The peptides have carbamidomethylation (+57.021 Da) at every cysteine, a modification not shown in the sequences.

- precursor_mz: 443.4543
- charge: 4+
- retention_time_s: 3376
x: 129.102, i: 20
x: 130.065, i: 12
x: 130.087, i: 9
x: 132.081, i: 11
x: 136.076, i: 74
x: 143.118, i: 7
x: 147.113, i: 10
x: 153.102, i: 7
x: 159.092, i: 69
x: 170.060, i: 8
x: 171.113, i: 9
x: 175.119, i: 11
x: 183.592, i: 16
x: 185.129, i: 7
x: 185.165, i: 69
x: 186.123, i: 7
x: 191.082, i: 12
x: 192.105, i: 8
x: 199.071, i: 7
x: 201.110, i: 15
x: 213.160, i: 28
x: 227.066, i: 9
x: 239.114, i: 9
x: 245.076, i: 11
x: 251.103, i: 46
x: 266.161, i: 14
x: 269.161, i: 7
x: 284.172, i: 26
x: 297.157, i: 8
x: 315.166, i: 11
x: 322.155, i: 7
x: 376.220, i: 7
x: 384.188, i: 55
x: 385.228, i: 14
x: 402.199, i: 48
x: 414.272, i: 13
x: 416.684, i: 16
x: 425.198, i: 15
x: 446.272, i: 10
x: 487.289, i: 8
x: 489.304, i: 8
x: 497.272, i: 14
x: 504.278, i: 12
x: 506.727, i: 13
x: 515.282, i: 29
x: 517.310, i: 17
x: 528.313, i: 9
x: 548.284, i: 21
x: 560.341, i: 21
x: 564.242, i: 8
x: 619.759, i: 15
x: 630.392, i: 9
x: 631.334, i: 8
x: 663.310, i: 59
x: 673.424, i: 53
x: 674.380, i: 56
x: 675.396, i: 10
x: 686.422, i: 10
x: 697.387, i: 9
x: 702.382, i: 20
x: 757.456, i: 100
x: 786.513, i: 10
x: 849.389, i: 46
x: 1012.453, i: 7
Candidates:
1. KGESLEDYWDYTHK, near certain, 99%
PTMs: none
Formula: C80H111N19O27
Calculated mass: 1769.7897 Da
Explained intensity: 48%
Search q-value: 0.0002
From protein: Adenosylhomocysteinase (ahcY, A0ABX6EJY7)
Residues: 105-118
Order not fixed by the main ion series: K1-G2, Y11-T12
Fragment matches:
147.113 y1
284.172 y2
548.284 y4
663.310 y5
849.389 y6
425.198 y6++
1012.453 y7
506.727 y7++
564.242 y8++
186.123 b2
315.166 b3
402.199 b4
515.282 b5
129.102 y1-H2O
130.087 y1-NH3
266.161 y2-H2O
416.684 y6-NH3++
619.759 y9-H2O++
297.157 b3-H2O
384.188 b4-H2O
497.272 b5-H2O
487.289 a5
227.066 internal ED-H2O
239.114 internal TH
245.076 internal ED
136.076 imm(Y)
159.092 imm(W)

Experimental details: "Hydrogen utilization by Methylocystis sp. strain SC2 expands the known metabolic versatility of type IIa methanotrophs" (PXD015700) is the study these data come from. Sampled organism(s): Methylocystis hydrogenophila. The sample: strain: SC2; material: cells. Digest: trypsin. What were the spectra measured on? Q Exactive.